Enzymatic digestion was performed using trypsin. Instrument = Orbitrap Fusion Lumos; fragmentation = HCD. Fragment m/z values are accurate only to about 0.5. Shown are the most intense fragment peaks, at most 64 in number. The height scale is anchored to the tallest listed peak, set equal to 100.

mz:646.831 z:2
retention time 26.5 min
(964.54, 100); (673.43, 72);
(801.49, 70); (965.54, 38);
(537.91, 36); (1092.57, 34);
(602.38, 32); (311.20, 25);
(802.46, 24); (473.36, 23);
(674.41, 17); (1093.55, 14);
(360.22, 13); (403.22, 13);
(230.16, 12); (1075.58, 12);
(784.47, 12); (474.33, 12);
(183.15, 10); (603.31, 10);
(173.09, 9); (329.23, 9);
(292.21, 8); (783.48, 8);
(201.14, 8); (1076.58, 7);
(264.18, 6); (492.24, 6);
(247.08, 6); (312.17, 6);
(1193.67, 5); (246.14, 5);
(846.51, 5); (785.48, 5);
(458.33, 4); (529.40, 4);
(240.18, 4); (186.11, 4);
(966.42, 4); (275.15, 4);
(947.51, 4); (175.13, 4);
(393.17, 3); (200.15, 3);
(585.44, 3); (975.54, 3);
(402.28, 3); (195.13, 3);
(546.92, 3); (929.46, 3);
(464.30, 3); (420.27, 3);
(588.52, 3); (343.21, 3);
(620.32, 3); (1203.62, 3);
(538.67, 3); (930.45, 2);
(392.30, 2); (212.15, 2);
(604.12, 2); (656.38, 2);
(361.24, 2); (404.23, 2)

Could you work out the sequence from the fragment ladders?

For the precursor at m/z 646.831 in charge state 2+, the neutral mass is 1291.647 Da.

y series from the C-terminal end, starting value H2O + H+ (19.018):
y1 175.13: +156.11 = R
y2 246.14: +71.01 = A
y3 360.22: +114.08 = N
y4 473.36: +113.14 = L/I
y5 602.38: +129.02 = E
y6 673.43: +71.05 = A
y7 801.49: +128.06 = K/Q
y8 964.54: +163.05 = Y
y9 1092.57: +128.03 = K/Q
y10 1193.67: +101.10 = T
Gap between the last y ion and the whole peptide (MH+): 98.98 = V

b ions, from the N-terminus, starting at a proton (1.007):
b2 201.14: +200.13 = perhaps A + E, or L/I + S, or T + V (order unknown)
b3 329.23: +128.09 = K/Q
b4 492.24: +163.01 = Y
b5 620.32: +128.08 = K/Q

Peptide: VTQYQAEINAR | calculated mass: 1291.652 Da. Telling L from I or K from Q takes more than these masses.

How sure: 0.99
Peak assignments:
| m/z | ion |
|---|---|
| 173.09 | a2 |
| 175.13 | y1 |
| 183.15 | b2-H2O |
| 201.14 | b2 |
| 246.14 | y2 |
| 311.20 | b3-H2O |
| 329.23 | b3 |
| 343.21 | y3-NH3 |
| 360.22 | y3 |
| 361.24 | y3 iso1 |
| 464.30 | a4 |
| 473.36 | y4 |
| 492.24 | b4 |
| 537.91 | y9-H2O^2 |
| 546.92 | y9^2 |
| 585.44 | y5-NH3 |
| 602.38 | y5 |
| 620.32 | b5 |
| 656.38 | y6-NH3 |
| 673.43 | y6 |
| 783.48 | y7-H2O |
| 784.47 | y7-NH3 |
| 785.48 | y7-NH3 iso1 |
| 801.49 | y7 |
| 947.51 | y8-NH3 |
| 964.54 | y8 |
| 965.54 | y8 iso1 |
| 1075.58 | y9-NH3 |
| 1076.58 | y9-NH3 iso1 |
| 1092.57 | y9 |
| 1093.55 | y9 iso1 |
| 1193.67 | y10 |